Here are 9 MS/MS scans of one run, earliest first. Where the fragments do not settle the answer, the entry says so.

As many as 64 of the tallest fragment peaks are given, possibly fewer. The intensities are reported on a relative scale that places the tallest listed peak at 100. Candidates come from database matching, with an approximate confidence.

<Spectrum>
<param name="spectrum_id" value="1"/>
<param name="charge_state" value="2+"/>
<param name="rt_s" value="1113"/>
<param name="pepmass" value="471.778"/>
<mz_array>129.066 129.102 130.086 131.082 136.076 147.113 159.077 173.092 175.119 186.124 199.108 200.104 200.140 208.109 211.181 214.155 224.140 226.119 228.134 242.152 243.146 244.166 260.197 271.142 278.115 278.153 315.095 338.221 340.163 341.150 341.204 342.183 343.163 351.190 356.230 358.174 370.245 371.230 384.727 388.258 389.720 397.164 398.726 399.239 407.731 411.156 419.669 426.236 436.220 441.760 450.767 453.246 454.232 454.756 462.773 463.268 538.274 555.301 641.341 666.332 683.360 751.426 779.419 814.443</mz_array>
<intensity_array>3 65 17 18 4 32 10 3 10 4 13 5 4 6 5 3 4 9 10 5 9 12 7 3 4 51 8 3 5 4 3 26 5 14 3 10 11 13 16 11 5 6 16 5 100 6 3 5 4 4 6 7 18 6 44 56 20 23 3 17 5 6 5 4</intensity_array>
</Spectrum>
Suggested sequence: (fo)-RRVDQLK
Chance of being right: 85%
Modifications: formylation on the N-terminus
Calculated mass: 941.5407 Da
Explained intensity: 54%
Explained peaks:
ion	m/z
y1-18	129.10
y1-17	130.09
y1	147.11
internal-QL-28	214.16
internal-QL	242.15
y2	260.20
b4^2+	278.15
b2	341.20
b5^2+	342.18
internal-VDQ	343.16
y3-18	370.25
y3-17	371.23
y3	388.26
b6-18^2+	389.72
b6^2+	398.73
p-18^2+	462.77
p-17^2+	463.27
b4-17	538.27
b4	555.30
b5-17	666.33
b5	683.36
b6-17	779.42

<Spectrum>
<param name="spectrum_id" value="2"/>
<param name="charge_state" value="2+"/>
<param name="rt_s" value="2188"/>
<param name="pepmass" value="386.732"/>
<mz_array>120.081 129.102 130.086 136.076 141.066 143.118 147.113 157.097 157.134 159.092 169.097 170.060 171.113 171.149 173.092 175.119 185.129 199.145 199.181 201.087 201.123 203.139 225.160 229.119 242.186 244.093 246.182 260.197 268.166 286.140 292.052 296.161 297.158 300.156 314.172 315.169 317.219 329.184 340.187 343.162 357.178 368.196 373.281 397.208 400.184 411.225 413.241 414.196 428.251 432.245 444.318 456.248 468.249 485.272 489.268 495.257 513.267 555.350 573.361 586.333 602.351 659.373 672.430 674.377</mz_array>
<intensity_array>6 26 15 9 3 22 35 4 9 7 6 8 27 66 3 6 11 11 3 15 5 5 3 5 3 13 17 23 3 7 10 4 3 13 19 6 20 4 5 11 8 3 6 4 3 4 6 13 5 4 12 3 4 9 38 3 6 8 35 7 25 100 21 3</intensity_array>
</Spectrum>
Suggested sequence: (fo)-TNVGILK
Chance of being right: 85%
Modifications: formylation on the N-terminus
Calculated mass: 771.4491 Da
Explained intensity: 20%
Explained peaks:
ion	m/z
y1-18	129.10
y1-17	130.09
y1	147.11
y2-18	242.19
b2	244.09
y2	260.20
a3	315.17
b3	343.16
y3	373.28
b4	400.18
a5	485.27
b5-18	495.26
b5	513.27

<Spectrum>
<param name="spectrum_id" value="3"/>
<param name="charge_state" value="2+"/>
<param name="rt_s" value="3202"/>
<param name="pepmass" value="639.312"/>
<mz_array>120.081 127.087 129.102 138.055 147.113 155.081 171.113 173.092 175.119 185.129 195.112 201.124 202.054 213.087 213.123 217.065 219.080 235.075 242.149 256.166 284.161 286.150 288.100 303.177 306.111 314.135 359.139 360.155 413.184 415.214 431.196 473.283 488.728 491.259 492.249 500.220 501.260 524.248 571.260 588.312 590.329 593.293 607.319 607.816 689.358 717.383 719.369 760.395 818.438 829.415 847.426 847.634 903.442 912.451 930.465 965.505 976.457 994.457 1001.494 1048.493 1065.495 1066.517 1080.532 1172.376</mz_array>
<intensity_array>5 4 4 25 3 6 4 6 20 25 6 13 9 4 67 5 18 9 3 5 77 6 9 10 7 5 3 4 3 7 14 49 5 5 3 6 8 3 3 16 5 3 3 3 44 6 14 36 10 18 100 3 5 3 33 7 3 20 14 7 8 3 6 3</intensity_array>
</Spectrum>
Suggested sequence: (fo)-AIAM(ox)SATDGLQR
Chance of being right: 85%
Modifications: formylation on the N-terminus and oxidation on M4
Calculated mass: 1276.6082 Da
Explained intensity: 77%
Explained peaks:
ion	m/z
internal-AT-18	155.08
internal-GL	171.11
internal-AT	173.09
y1	175.12
a2	185.13
b2-18	195.11
b2	213.12
internal-M(ox)S-18	217.07
internal-AM(ox)	219.08
internal-M(ox)S	235.08
internal-LQ	242.15
a3	256.17
b3	284.16
y2-17	286.15
internal-AM(ox)S-18	288.10
y2	303.18
internal-AM(ox)S	306.11
b4-18	413.18
y8-18^2+	415.21
b4	431.20
y4	473.28
y9-18^2+	488.73
b5-18	500.22
y10-18^2+	524.25
b6-18	571.26
y5	588.31
y6	689.36
y7	760.40
y8-18	829.42
y8	847.43
y9-64	930.47
y9-18	976.46
y9	994.46
y10	1065.50

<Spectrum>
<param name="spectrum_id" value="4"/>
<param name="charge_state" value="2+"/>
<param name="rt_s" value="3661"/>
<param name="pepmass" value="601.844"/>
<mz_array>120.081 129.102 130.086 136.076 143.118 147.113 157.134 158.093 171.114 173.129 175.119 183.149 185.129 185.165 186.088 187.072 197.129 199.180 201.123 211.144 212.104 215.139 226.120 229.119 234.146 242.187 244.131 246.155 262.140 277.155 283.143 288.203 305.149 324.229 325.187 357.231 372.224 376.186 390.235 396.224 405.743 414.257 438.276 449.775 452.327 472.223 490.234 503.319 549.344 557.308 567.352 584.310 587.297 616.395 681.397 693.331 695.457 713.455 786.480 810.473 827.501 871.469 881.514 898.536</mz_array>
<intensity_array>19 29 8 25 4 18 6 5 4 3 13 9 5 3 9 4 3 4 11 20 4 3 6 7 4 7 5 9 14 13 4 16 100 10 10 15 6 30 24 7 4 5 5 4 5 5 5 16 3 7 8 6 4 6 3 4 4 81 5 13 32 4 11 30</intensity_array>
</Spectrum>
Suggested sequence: (fo)-YLANPLIKDK
Chance of being right: 85%
Modifications: formylation on the N-terminus
Calculated mass: 1201.6707 Da
Explained intensity: 78%
Explained peaks:
ion	m/z
y1-18	129.10
y1-17	130.09
imm. Y	136.08
y1	147.11
internal-LA-28	157.13
internal-AN-28	158.09
internal-PL-28	183.15
internal-LA	185.13
internal-AN	186.09
internal-PL	211.14
internal-NP	212.10
internal-IK	242.19
y2-18	244.13
y2	262.14
a2	277.16
internal-ANP	283.14
b2	305.15
internal-PLI	324.23
internal-NPL	325.19
y6^2+	357.23
y3-18	372.22
b3	376.19
y3	390.24
internal-LANP	396.22
y7-17^2+	405.74
y7^2+	414.26
y8^2+	449.78
b4-18	472.22
b4	490.23
y4	503.32
internal-PLIKD	567.35
y6	713.46
y7-17	810.47
y7	827.50
y8-17	881.51
y8	898.54

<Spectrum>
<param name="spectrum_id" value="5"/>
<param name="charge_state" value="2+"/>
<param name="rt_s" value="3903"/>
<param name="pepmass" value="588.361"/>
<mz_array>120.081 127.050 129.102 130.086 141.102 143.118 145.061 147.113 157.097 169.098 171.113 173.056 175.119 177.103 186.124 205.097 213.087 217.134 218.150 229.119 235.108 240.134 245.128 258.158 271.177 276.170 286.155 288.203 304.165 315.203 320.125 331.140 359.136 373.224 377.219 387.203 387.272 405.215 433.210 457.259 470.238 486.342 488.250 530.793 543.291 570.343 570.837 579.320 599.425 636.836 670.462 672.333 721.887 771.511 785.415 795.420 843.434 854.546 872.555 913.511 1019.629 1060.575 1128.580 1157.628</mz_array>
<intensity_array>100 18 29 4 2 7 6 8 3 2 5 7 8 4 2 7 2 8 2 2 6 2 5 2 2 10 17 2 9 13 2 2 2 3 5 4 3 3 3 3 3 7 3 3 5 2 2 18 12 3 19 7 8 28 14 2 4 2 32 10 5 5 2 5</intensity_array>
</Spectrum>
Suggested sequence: (fo)-KFTTAIVVLR
Chance of being right: 70%
Other contenders: K(fo)FTTAIVVLR (15%)
Explained peaks for the leading candidate:
ion	m/z
imm. F	120.08
a1	129.10
b1	157.10
y1	175.12
y2-17	271.18
a2	276.17
b2-18	286.16
y2	288.20
b2	304.17
a3	377.22
b3-18	387.20
y3	387.27
b3	405.22
y4	486.34
b4-18	488.25
y5	599.43
y6	670.46
y7	771.51
y8-18	854.55
y8	872.56
y9	1019.63

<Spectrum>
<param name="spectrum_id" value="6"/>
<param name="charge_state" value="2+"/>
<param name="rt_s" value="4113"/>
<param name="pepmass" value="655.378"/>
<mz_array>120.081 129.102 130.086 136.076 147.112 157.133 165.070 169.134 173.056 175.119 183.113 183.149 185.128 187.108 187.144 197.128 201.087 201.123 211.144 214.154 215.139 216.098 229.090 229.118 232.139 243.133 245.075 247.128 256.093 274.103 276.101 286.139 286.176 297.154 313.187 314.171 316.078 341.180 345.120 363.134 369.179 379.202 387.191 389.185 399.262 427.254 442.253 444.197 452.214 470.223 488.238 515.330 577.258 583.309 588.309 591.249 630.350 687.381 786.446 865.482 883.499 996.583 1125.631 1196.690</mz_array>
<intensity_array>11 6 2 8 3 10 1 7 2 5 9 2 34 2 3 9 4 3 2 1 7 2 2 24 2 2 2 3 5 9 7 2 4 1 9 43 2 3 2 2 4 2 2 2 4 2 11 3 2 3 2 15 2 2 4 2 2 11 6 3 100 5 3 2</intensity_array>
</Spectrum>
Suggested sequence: IAQ(deam)IPVGDGLLGR
Chance of being right: 99%
Modifications: deamidation on Q3
Calculated mass: 1308.7402 Da
Explained intensity: 67%
Explained peaks:
ion	m/z
a2	157.13
internal-PV-28	169.13
internal-GD	173.06
y1	175.12
internal-IP-28	183.15
b2	185.13
internal-PV	197.13
internal-AQ(deam)	201.09
internal-IP	211.14
internal-Q(deam)I-28	215.14
y2	232.14
internal-Q(deam)I	243.13
internal-DGL	286.14
a3	286.18
b3	314.17
internal-PVGD	369.18
a4	399.26
b4	427.25
y9^2+	442.25
y5	515.33
y7	687.38
y8	786.45
y9-18	865.48
y9	883.50
y10	996.58
y11	1125.63

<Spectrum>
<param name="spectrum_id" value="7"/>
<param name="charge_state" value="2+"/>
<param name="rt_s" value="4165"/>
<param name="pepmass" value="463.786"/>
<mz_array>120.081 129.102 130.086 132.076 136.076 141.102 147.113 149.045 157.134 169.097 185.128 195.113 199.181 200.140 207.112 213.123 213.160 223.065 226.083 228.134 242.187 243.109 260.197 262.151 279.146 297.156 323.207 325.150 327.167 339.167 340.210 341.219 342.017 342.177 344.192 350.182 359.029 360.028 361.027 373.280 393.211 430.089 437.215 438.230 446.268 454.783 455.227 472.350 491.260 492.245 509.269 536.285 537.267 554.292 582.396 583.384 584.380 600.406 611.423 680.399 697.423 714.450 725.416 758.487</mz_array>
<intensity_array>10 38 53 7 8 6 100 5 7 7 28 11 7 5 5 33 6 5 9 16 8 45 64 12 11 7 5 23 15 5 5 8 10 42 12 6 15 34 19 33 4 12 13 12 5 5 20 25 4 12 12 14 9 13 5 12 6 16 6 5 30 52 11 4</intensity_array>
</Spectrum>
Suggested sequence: (fo)-ALNQVILK
Chance of being right: 85%
Modifications: formylation on the N-terminus
Calculated mass: 925.5597 Da
Explained intensity: 68%
Explained peaks:
ion	m/z
y1-18	129.10
y1-17	130.09
y1	147.11
a2	185.13
b2-18	195.11
internal-LN-28	200.14
b2	213.12
internal-VI	213.16
internal-LN	228.13
y2-18	242.19
internal-NQ	243.11
y2	260.20
b3	327.17
internal-QVI	341.22
internal-NQV	342.18
y3	373.28
b4-18	437.22
p-18^2+	454.78
b4	455.23
y4	472.35
b5-18	536.29
b5-17	537.27
b5	554.29
y5-17	583.38
y5	600.41
y6-17	697.42
y6	714.45

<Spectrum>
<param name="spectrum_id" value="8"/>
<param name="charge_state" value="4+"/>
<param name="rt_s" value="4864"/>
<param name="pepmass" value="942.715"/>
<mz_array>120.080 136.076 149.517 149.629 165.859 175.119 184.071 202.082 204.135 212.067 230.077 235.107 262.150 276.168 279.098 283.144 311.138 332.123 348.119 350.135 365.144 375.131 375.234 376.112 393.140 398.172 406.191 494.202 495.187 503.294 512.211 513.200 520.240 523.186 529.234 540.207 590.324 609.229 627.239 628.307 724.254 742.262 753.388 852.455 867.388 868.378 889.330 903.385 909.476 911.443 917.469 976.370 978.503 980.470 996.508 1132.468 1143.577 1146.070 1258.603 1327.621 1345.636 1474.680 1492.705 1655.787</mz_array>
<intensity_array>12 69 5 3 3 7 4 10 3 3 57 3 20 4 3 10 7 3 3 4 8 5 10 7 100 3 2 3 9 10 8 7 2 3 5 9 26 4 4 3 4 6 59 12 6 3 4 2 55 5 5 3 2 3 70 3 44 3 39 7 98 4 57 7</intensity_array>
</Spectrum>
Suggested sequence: SNNNVVTSSFEGQITDIQPLDKGETLITM(ox)VNSN(deam)GK
Chance of being right: 80%
Explained peaks:
ion	m/z
imm. F	120.08
b2-18	184.07
b2	202.08
y2	204.14
y4	406.19
b5-17	512.21
y5	520.24
b5	529.23
b6	628.31
y8	867.39
y17^2+	917.47
y9	980.47
y21^2+	1146.07

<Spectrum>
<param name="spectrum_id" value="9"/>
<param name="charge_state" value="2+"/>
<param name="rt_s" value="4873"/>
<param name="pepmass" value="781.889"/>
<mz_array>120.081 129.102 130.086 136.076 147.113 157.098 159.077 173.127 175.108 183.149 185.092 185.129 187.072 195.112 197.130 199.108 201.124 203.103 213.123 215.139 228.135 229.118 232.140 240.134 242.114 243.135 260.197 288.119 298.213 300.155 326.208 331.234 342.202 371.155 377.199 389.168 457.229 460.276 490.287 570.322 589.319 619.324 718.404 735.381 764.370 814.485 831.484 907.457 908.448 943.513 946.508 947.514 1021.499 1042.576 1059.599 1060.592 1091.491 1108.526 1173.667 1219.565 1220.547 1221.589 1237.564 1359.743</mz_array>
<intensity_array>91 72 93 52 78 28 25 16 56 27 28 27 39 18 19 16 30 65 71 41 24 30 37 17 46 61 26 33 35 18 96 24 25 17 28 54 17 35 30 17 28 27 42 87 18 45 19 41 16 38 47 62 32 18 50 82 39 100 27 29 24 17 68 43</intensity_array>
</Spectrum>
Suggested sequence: (fo)-ALLESNGNFEEAIK
Chance of being right: 85%
Modifications: formylation on the N-terminus
Calculated mass: 1561.7624 Da
Explained intensity: 40%
Explained peaks:
ion	m/z
imm. F	120.08
y1-18	129.10
y1-17	130.09
y1	147.11
a2	185.13
b2-18	195.11
b2	213.12
y2	260.20
a3	298.21
b3	326.21
y3	331.23
y4	460.28
y5	589.32
y8	907.46
y9	1021.50
y10-17	1091.49
y10	1108.53
y11-18	1219.57
y11-17	1220.55
y11	1237.56

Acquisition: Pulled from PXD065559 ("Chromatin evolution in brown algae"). Recorded for this sample: organism: Undaria pinnatifida; medium: Provasoli enriched seawater; extract: acid-extracted histones, in-gel trypsin digest; method: Orbitrap Astral, data-dependent acquisition. Proteins were proteolysed with trypsin. Dissociation method: HCD.